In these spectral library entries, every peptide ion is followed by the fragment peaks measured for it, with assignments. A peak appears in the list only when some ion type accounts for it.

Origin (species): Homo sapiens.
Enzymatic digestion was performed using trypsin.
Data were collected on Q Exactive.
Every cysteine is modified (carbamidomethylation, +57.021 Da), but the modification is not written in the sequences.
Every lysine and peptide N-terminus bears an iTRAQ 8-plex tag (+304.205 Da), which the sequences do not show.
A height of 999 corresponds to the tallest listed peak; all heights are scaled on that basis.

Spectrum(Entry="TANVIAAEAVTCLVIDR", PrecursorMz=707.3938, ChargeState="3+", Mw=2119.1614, data=[(102.06, 312, "imm. E"), (175.12, 794, "y1"), (403.23, 202, "y3"), (591.34, 820, "b3"), (690.41, 999, "b4"), (775.41, 233, "y6"), (803.49, 305, "b5"), (874.52, 206, "b6"), (876.46, 455, "y7"), (975.53, 252, "y8")])
Estimated confidence: very high, 99%